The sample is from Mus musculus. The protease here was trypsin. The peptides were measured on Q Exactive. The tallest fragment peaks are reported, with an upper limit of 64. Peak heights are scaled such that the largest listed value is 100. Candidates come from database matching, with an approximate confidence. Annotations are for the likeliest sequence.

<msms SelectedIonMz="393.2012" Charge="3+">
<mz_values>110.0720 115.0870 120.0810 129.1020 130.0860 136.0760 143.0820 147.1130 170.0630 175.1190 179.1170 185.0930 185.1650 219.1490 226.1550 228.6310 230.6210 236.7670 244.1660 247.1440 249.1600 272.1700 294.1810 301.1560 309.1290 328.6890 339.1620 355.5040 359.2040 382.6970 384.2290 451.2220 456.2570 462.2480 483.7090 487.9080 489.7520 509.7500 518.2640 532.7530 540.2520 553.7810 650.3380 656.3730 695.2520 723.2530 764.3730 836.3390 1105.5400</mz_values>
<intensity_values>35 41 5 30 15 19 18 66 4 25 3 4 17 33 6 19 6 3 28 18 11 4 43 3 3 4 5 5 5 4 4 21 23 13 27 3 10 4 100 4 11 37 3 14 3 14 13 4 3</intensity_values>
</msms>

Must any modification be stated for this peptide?
None.

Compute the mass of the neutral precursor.
1176.582 Da, obtained as 3 × (m/z − 1.00728).

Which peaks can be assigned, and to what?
{"175.12": "y1", "272.17": "y2", "359.20": "y3", "456.26": "y4", "228.63": "y4++", "650.34": "y6", "764.37": "y7", "382.70": "y7++", "451.22": "y8++", "532.75": "y9++", "355.50": "y9+++", "249.16": "a2", "309.13": "int HNG", "110.07": "immonium H", "136.08": "immonium Y"}

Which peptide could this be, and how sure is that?
LYHNGHPSPR
Estimated confidence: 99%
Next best: none close